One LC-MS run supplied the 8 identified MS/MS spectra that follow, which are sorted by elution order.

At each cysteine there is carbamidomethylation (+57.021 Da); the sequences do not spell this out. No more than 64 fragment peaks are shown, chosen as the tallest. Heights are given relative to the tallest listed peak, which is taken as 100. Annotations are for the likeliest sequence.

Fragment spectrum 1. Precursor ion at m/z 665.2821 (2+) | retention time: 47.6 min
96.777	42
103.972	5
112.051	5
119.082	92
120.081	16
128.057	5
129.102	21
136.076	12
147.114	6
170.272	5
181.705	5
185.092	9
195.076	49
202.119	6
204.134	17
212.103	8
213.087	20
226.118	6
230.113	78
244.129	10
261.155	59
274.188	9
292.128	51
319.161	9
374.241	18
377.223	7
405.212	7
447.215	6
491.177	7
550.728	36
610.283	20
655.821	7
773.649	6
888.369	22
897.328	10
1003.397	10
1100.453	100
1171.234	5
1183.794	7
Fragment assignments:
y1-H2O 129.102
Imm-Y 136.076
y1 147.114
a2 202.119
y2 204.134
b2-H2O 212.103
b2-NH3 213.087
internal QP 226.118
b2 230.113
internal YQ 292.128
y3 319.161
y4 447.215
internal PDYD 491.177
y9^2+ 550.728
y5 610.283
y7 888.369
y8 1003.397
y9 1100.453
Best hit: TQPDYDYQDGK
Conf.: very high, 99%
PTMs: none
Chemical formula: C57H80N14O23
Bonds covered: 8 of 10
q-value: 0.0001
Protein: Uncharacterized protein YggE (yggE, P0ADS7)

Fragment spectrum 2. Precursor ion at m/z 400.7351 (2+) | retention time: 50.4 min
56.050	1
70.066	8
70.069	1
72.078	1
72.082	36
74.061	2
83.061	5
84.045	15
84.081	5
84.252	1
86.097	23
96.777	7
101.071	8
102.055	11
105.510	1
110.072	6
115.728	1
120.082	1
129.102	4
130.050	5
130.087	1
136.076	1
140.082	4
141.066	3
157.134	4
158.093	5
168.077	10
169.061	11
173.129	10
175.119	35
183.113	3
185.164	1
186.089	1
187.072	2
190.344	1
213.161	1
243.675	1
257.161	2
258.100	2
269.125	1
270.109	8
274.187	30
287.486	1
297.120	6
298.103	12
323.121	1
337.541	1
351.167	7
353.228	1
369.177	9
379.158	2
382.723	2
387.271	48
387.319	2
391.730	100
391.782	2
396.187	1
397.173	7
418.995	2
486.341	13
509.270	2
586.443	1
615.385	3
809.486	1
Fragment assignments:
Imm-V 72.082
Imm-E-H2O 84.045
Imm-L/I 86.097
a1 101.071
Imm-E 102.055
a2 158.093
b2-H2O 168.077
b2-NH3 169.061
y1 175.119
internal VL-CO 185.164
b2 186.089
internal GE 187.072
internal VL 213.161
y4^2+ 243.675
y2-NH3 257.161
y2 274.187
b3-H2O 297.120
b3-NH3 298.103
y3 387.271
prec-H2O^2+ 391.730
b4-H2O 396.187
b4-NH3 397.173
y4 486.341
b5-H2O 509.270
y5 615.385
Best hit: QGEVLVR
Conf.: very high, 99%
PTMs: none
Chemical formula: C34H61N11O11
Bonds covered: 5 of 6
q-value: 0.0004
Protein: Ribosomal protein uL16 3-hydroxylase (roxA, P27431)

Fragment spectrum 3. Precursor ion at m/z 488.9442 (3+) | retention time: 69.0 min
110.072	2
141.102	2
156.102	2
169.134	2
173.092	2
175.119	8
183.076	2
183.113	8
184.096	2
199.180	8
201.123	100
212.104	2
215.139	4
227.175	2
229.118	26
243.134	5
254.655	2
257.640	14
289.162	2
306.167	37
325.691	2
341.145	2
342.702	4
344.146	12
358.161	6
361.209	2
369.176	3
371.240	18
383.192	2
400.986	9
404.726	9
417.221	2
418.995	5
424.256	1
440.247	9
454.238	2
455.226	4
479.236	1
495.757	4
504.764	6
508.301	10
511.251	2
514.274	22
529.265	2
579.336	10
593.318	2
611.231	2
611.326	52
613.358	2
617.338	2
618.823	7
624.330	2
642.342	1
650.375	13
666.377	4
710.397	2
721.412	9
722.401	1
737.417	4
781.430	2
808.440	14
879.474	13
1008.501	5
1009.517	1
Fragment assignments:
y1 175.119
a2 199.180
b2 227.175
y5^2+ 257.640
y3 289.162
y6^2+ 306.167
y4 417.221
y5 514.274
y6 611.326
b6 613.358
b7-H2O 666.377
y7 710.397
b8-H2O 737.417
y8 781.430
Best hit: LIEGTVAAVPPQGGR
Conf.: very high, 99%
PTMs: none
Chemical formula: C64H109N19O20
Bonds covered: 9 of 14
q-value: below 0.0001
Protein: ATP-dependent Clp protease ATP-binding subunit ClpX (clpX, P0A6H3)
Likely interfering peptide: DLDLEASAAAHPVR [z=3] - b2 229.118, b3 344.146, y3 371.240, y4 508.301, y5 579.336, y6 650.375, y7 721.412, y8 808.440, y9 879.474

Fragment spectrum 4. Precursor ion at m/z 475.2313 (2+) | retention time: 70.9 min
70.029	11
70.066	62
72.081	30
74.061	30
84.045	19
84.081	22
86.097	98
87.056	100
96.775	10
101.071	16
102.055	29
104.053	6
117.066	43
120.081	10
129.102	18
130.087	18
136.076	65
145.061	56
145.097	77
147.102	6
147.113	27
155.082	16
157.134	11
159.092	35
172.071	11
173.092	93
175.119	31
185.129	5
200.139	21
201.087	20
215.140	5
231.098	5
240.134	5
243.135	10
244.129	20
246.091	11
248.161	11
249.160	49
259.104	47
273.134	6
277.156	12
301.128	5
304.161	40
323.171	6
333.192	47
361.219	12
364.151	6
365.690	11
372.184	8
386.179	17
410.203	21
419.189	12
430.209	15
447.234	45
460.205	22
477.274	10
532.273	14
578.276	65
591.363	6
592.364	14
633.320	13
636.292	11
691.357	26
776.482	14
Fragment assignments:
Imm-K-NH3 84.081
Imm-L/I 86.097
Imm-N 87.056
Imm-M 104.053
a2 117.066
y1-H2O 129.102
y1-NH3 130.087
b2 145.061
y1 147.113
Imm-W 159.092
b3 259.104
y2 333.192
b4 372.184
y3-NH3 430.209
y3 447.234
y4 578.276
y5 691.357
Best hit: SGNLMNWK
Conf.: very high, 99%
PTMs: none
Chemical formula: C41H64N12O12S
Bonds covered: 6 of 7
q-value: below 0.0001
Protein: Catecholate siderophore receptor Fiu (fiu, P75780)

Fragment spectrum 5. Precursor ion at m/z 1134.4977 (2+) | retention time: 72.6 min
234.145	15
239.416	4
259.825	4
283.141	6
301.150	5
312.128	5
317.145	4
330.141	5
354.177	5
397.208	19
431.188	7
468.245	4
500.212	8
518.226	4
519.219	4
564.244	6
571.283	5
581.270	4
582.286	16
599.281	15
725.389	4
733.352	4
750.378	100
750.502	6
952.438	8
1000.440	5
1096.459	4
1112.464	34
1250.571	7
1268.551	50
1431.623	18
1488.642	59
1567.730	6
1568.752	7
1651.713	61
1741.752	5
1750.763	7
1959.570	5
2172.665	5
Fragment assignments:
y2 234.145
internal PAN 283.141
internal NSV 301.150
internal SQN-H2O 312.128
b3 317.145
internal SQN 330.141
internal PANA 354.177
y3 397.208
b4 431.188
y4 468.245
b5-H2O 500.212
b5 518.226
y5 582.286
b6-H2O 599.281
y7-NH3 733.352
y7 750.378
y9 952.438
b9 1000.440
y10 1112.464
y12 1268.551
y13 1431.623
y14 1488.642
y15 1651.713
y16 1750.763
Best hit: TSQNSVYGYGVCSDPANAYSK
Conf.: very high, 99%
PTMs: only the fixed ones
Chemical formula: C96H142N26O36S
Bonds covered: 14 of 20
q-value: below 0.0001
Protein: Ferrichrome outer membrane transporter/phage receptor (fhuA, P06971)

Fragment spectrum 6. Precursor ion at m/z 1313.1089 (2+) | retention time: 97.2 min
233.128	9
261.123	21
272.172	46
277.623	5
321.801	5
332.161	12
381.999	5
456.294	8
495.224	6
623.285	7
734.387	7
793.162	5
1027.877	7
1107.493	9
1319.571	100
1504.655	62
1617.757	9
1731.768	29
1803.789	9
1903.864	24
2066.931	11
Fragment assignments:
internal PY-CO 233.128
internal PY 261.123
y2 272.172
internal PYA 332.161
y4 456.294
internal PYAY 495.224
y6 734.387
y9 1107.493
y11 1319.571
y13 1504.655
y14 1617.757
y15 1731.768
y17 1903.864
y18 2066.931
Best hit: GAVPYAYTANLGQPDEEDYDAIPR
Conf.: high, 90%
PTMs: none
Chemical formula: C116H169N29O41
Bonds covered: 10 of 23
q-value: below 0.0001
Protein: Argininosuccinate synthase (argG, Q8X9M0)

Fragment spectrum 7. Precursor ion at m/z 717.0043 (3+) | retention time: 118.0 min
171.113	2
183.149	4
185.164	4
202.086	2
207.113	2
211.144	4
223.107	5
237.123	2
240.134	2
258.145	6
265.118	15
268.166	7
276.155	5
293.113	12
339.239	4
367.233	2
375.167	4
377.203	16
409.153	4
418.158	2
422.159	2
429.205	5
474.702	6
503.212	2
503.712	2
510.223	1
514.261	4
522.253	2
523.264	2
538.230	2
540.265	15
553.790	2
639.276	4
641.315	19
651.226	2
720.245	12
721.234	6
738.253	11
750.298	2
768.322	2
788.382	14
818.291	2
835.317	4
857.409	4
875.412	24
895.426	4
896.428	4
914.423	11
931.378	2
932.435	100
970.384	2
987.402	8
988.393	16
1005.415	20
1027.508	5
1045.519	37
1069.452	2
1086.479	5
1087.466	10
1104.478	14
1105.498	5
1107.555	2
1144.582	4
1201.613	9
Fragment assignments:
internal LG 171.113
internal PL-CO 183.149
internal PL 211.144
y2-H2O 258.145
a2 265.118
internal PLG 268.166
y2 276.155
b2 293.113
internal PLGV 367.233
y3 377.203
b3 422.159
y7-H2O^2+ 429.205
y9-H2O^2+ 514.261
y4-H2O 522.253
y9^2+ 523.264
y4 540.265
y5 641.315
b5 651.226
b6-H2O 720.245
b6-NH3 721.234
b6 738.253
y6 788.382
b7-NH3 818.291
b7 835.317
y7-H2O 857.409
y7 875.412
y8-H2O 914.423
y8 932.435
b9-H2O 987.402
b9-NH3 988.393
b9 1005.415
y9-H2O 1027.508
y9 1045.519
b10-H2O 1086.479
b10-NH3 1087.466
b10 1104.478
y10 1144.582
y11 1201.613
Best hit: YEEDNSPLGVIGSFTYTEK
Conf.: very high, 99%
PTMs: none
Chemical formula: C96H141N21O35
Bonds covered: 15 of 18
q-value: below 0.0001
Protein: Outer membrane protein X (ompX, P0A919)

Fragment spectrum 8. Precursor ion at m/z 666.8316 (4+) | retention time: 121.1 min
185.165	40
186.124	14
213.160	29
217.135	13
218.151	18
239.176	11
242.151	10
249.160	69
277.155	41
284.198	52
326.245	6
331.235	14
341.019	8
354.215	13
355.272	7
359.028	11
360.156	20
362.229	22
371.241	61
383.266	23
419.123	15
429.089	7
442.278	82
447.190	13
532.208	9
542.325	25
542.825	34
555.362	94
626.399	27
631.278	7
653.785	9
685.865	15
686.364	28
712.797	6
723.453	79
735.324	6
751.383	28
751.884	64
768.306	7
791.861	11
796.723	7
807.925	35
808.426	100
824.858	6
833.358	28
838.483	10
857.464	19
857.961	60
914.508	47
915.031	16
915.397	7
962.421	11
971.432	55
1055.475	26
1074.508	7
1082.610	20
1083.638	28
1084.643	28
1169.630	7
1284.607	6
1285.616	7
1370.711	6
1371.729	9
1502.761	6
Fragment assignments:
y3^2+ 186.124
internal IQ 242.151
a2 249.160
b2 277.155
y3-NH3 354.215
internal PFD 360.156
y7^2+ 362.229
y3 371.241
y4 442.278
internal SPFD 447.190
y5 555.362
y6 626.399
y7 723.453
b13^2+ 791.861
y21^3+ 796.723
y8 838.483
b16-H2O^2+ 962.421
b16^2+ 971.432
b18^2+ 1055.475
y10 1082.610
y11 1169.630
Best hit: IYIQNVDHCNTHSPFDPAIAPVR
Conf.: high, 90%
PTMs: only the fixed ones
Chemical formula: C118H178N34O35S
Bonds covered: 9 of 22
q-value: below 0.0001
Protein: Ribonucleoside-diphosphate reductase 1 subunit alpha (nrdA, P00452)

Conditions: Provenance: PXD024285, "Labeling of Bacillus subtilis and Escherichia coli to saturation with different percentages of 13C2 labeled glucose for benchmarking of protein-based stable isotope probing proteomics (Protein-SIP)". The study covers Escherichia coli and Bacillus subtilis subsp. subtilis 6051-HGW. The sample: strain: K12; material: cells; medium: M9 minimal medium with glucose; treatment: glucose-2-13C labeling; dose: 0% 13C2 glucose (natural abundance). Digest: trypsin. Acquisition details: instrument Q Exactive Plus, fragmentation HCD.